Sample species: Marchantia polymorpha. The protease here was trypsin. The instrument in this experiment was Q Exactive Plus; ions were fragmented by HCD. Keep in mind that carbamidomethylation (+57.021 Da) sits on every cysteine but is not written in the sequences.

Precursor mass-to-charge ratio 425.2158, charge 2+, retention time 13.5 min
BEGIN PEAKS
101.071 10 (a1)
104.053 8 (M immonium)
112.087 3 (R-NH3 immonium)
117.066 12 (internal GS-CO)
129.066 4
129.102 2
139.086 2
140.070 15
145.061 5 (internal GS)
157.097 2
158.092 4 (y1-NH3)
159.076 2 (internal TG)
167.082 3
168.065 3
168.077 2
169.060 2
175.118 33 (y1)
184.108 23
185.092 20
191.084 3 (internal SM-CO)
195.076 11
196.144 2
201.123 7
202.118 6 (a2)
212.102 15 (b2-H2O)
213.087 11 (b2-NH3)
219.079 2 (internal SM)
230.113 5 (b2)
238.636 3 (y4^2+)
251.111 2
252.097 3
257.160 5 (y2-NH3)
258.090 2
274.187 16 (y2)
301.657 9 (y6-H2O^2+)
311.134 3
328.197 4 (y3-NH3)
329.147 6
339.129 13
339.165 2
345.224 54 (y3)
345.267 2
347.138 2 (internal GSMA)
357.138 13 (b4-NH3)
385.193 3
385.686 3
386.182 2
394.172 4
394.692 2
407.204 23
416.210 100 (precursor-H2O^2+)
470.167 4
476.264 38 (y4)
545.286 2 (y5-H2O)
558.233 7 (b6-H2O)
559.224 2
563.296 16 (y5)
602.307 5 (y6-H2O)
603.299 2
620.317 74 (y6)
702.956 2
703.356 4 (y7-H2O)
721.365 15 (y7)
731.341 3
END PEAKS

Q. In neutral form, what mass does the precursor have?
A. Subtract 1.00728 from the m/z and multiply the result by 2: 848.417 Da.

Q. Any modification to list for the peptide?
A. No.

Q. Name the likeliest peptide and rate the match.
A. QTGSMAVR 0.99

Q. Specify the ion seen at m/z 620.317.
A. The peak at m/z 620.317 belongs to y6, i.e. the last 6 residues (GSMAVR), charge 1+.